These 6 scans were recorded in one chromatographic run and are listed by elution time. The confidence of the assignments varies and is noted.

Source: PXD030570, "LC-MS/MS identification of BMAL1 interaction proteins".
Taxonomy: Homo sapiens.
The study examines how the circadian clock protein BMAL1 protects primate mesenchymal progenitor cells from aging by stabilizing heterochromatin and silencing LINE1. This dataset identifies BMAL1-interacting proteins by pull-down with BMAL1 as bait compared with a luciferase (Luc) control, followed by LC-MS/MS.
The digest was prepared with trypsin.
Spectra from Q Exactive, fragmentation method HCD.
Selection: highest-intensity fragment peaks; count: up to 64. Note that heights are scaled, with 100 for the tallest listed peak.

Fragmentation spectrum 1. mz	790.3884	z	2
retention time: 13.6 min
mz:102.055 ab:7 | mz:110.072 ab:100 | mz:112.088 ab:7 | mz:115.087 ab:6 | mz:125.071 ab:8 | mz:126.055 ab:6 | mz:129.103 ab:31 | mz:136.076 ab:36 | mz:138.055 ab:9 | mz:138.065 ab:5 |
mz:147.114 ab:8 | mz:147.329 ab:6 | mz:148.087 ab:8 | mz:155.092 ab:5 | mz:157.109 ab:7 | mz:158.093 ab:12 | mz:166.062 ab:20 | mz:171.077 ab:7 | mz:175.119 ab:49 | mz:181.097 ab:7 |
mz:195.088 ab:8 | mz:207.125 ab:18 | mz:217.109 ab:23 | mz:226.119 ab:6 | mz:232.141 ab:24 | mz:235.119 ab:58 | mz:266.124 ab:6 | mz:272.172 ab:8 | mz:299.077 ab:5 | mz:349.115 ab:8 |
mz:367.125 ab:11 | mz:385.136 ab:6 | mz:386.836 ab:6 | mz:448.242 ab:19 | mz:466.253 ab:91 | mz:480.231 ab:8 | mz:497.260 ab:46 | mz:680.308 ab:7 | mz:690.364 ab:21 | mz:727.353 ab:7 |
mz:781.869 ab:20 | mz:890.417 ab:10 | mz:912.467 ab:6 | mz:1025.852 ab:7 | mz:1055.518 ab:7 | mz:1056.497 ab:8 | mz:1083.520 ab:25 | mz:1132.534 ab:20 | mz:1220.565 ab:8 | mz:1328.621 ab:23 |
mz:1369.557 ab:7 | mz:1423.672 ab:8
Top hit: PHGRLEYTEHQGR
Assignment confidence: almost certain, 99%
Next best: n/a
Precursor mass error: -1.8 ppm | Bond coverage: 8 of 12
Ions assigned: 102.06 = imm. E, 110.07 = imm. H, 112.09 = imm. R-NH3, 136.08 = imm. Y, 157.11 = y1-H2O, 158.09 = y1-NH3, 175.12 = y1, 195.09 = int. HG, 207.13 = a2, 217.11 = b2-H2O, 232.14 = y2, 235.12 = b2, 266.12 = int. HQ, 448.24 = b4, 480.23 = y4-NH3, 497.26 = y4, 690.36 = b6, 727.35 = y6, 781.87 = precursor-NH3²⁺, 890.42 = y7, 1083.52 = b9, 1132.53 = y9, 1220.57 = b10, 1328.62 = y11-NH3

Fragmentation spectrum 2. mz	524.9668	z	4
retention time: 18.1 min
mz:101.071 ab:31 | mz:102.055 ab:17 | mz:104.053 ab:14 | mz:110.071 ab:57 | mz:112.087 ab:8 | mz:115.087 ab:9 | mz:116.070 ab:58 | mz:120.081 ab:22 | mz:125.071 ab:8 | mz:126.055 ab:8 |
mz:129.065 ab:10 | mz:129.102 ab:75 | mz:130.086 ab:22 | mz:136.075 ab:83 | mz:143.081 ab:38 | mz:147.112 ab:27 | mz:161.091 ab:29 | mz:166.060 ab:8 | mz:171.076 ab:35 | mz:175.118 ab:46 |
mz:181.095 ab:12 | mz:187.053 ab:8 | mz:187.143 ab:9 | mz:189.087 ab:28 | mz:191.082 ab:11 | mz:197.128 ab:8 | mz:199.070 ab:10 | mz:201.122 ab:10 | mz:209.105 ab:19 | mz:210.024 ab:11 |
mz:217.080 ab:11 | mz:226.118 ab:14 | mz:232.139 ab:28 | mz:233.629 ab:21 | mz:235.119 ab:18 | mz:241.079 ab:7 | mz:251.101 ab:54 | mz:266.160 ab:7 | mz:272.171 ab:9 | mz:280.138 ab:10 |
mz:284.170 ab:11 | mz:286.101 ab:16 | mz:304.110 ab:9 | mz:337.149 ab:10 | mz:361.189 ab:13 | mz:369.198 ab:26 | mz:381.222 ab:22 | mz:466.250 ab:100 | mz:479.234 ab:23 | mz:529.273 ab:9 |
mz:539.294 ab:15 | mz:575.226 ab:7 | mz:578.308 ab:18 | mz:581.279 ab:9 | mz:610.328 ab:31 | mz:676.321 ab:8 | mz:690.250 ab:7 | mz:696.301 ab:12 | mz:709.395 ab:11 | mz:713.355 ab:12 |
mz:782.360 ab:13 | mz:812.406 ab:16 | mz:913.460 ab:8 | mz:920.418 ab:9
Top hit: STDYQESMDTDKDDPHGR
Assignment confidence: highly likely, 90%
Next best: n/a
Precursor mass error: -0.4 ppm | Bond coverage: 8 of 17
Ions assigned: 101.07 = imm. Q, 102.06 = imm. E, 104.05 = imm. M, 110.07 = imm. H, 112.09 = imm. R-NH3, 136.08 = imm. Y, 161.09 = a2, 171.08 = b2-H2O, 175.12 = y1, 189.09 = b2, 232.14 = y2, 233.63 = y4²⁺, 286.10 = b3-H2O, 304.11 = b3, 369.20 = y3, 466.25 = y4, 581.28 = y5, 696.30 = y6

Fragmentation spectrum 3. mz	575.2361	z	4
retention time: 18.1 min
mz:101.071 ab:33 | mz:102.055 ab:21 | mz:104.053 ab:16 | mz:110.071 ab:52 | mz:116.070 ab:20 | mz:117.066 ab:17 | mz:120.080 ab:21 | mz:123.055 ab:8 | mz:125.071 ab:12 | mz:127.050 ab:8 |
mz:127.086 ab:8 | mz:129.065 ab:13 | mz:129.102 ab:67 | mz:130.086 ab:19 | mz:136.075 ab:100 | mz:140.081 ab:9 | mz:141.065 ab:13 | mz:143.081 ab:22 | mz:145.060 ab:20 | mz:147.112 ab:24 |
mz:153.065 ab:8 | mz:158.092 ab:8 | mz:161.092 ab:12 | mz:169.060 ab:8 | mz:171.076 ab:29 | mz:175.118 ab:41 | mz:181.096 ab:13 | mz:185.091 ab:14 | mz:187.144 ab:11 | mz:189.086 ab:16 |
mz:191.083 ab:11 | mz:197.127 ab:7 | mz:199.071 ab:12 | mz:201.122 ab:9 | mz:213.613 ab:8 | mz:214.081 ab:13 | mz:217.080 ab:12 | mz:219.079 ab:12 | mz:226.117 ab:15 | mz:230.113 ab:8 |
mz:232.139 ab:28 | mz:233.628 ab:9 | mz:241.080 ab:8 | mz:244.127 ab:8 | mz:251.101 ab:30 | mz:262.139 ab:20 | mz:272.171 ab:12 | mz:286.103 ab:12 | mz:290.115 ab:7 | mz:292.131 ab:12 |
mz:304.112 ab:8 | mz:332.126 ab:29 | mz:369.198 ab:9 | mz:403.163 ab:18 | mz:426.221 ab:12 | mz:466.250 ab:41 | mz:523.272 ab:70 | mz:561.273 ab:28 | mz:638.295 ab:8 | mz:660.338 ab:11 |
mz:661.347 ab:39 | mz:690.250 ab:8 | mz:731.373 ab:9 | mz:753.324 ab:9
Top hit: GSSTDYQESMDTDKDDPH[+57.0215]GR
Assignment confidence: less likely, 30%
Next best: GSSTDYQESMDTDKDD[+57.0215]PHGR, less likely, 5%; another sequence or form, more likely than not, 65%
The site of the modification is ambiguous.
Ions assigned (top candidate): 101.07 = imm. Q, 102.06 = imm. E, 104.05 = imm. M, 110.07 = imm. H, 117.07 = a2, 127.05 = b2-H2O, 136.08 = imm. Y, 145.06 = b2, 158.09 = y1-NH3, 175.12 = y1, 213.61 = y3²⁺, 214.08 = b3-H2O, 232.14 = y2, 262.14 = y4²⁺, 286.10 = int. STD-H2O, 304.11 = int. STD, 426.22 = y3, 523.27 = y4, 638.30 = y5, 753.32 = y6

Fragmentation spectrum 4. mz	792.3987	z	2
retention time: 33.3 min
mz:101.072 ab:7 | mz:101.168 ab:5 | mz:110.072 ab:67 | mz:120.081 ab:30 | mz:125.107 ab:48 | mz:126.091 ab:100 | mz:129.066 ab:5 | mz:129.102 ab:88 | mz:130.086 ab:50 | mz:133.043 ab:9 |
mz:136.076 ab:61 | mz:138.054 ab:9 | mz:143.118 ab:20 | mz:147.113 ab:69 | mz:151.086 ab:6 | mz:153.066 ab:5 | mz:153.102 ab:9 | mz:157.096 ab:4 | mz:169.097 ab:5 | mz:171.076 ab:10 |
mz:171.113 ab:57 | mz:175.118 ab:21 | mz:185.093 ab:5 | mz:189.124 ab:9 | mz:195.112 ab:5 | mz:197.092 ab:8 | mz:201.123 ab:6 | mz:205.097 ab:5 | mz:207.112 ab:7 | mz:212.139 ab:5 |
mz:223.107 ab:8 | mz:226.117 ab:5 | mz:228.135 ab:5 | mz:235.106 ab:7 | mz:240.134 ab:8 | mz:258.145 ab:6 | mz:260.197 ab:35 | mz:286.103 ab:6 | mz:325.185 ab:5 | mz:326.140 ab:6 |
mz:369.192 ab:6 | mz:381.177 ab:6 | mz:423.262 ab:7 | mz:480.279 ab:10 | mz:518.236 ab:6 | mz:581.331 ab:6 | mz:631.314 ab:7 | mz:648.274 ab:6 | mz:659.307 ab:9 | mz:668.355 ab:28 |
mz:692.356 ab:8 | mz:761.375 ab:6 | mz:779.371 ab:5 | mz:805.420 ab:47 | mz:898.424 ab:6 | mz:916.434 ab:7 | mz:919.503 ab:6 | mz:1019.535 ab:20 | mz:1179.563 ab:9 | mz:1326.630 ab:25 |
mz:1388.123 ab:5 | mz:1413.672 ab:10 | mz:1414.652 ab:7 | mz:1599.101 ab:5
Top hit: [+42.0106]-KSFC[+57.0215]TIHSTGYLK
Assignment confidence: highly likely, 90%
Next best: n/a
Precursor mass error: +0.9 ppm | Bond coverage: 11 of 12
Ions assigned: 110.07 = imm. H, 120.08 = imm. F, 129.10 = y1-H2O, 130.09 = y1-NH3, 133.04 = imm. C(cam), 136.08 = imm. Y, 143.12 = a1, 147.11 = y1, 171.11 = b1, 207.11 = int. SF-CO, 235.11 = int. SF, 240.13 = b2-H2O, 258.15 = b2, 260.20 = y2, 423.26 = y3, 480.28 = y4, 581.33 = y5, 648.27 = b5-H2O, 668.36 = y6, 761.38 = b6-H2O, 779.37 = b6, 805.42 = y7, 898.42 = b7-H2O, 916.43 = b7, 1019.54 = y9, 1179.56 = y10, 1326.63 = y11, 1413.67 = y12

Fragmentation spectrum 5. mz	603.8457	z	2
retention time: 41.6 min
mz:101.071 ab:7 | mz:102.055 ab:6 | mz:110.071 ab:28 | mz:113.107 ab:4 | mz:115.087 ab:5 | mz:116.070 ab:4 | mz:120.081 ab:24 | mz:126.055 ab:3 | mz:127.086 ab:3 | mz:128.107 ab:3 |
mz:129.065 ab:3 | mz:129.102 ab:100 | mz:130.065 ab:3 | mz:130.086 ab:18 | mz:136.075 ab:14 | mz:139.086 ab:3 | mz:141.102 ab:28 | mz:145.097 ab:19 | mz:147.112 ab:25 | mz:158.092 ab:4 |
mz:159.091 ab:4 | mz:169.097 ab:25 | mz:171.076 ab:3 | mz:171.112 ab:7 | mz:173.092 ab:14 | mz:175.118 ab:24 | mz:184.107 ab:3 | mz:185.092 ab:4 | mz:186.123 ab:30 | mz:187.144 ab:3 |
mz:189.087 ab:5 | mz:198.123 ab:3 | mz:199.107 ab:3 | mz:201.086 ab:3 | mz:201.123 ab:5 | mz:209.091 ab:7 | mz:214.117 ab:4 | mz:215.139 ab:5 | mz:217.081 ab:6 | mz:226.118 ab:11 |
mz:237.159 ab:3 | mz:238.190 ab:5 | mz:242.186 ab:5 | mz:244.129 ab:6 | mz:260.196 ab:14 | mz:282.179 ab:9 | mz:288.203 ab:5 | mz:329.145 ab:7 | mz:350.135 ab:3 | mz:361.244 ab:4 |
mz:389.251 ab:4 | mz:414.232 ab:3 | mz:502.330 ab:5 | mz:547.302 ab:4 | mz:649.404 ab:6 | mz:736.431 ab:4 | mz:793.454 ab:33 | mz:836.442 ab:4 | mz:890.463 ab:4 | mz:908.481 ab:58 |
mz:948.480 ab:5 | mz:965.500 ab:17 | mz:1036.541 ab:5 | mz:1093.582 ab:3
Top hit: IK[+57.0215]DGSFITLR
Assignment confidence: about even, 40%
Next best: IKD[+57.0215]GSFITLR, less likely, 25%; [+57.0215]-IKDGSFITLR, less likely, 10%; another sequence or form, less likely, 25%
The site of the modification is ambiguous.
Ions assigned (top candidate): 120.08 = imm. F, 158.09 = y1-NH3, 175.12 = y1, 282.18 = b2-NH3, 288.20 = y2, 389.25 = y3, 414.23 = b3, 502.33 = y4, 547.30 = y9²⁺, 649.40 = y5, 736.43 = y6, 793.45 = y7, 890.46 = y8-H2O, 908.48 = y8, 1093.58 = y9

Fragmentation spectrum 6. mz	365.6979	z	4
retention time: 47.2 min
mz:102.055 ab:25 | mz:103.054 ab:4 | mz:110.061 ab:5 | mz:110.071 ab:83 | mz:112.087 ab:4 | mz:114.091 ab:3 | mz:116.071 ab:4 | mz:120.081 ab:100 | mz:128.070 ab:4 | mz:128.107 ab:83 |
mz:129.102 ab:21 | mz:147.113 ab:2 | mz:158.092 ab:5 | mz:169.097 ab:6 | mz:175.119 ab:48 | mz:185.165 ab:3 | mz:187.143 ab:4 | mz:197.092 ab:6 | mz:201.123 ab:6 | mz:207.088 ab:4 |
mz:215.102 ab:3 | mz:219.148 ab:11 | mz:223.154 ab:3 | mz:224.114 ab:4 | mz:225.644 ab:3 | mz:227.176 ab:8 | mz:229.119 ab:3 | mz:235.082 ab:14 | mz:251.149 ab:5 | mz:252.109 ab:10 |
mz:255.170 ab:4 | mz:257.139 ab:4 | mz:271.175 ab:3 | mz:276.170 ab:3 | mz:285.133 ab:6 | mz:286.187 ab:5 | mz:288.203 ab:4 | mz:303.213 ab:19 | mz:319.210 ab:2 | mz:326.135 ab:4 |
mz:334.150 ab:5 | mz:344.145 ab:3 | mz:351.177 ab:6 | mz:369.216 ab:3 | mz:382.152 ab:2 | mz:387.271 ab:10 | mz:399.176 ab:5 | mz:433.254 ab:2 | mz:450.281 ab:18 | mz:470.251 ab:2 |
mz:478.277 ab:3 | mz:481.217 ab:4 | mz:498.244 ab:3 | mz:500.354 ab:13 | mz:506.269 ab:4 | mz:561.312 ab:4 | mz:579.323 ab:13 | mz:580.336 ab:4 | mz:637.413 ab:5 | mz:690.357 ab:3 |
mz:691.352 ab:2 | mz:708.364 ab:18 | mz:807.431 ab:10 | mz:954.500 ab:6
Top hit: [+42.0106]-LVNHFVEEFKR
Assignment confidence: highly likely, 85%
Next best: another sequence or form, less likely, 15%
Precursor mass error: +0.4 ppm | Bond coverage: 9 of 10
Ions assigned: 102.06 = imm. E, 110.07 = imm. H, 112.09 = imm. R-NH3, 120.08 = imm. F, 128.11 = a1, 158.09 = y1-NH3, 175.12 = y1, 201.12 = int. VE-CO, 224.11 = int. NH-CO, 225.64 = y3²⁺, 227.18 = a2, 229.12 = int. VE, 252.11 = int. NH, 255.17 = b2, 257.14 = int. HF-CO, 276.17 = int. FK, 285.13 = int. HF, 286.19 = y2-NH3, 303.21 = y2, 351.18 = int. VNH, 369.22 = b3, 399.18 = int. NHF, 433.25 = y3-NH3, 450.28 = y3, 478.28 = a4, 498.24 = int. VNHF, 506.27 = b4, 561.31 = y4-H2O, 579.32 = y4, 690.36 = y5-H2O, 708.36 = y5, 807.43 = y6, 954.50 = y7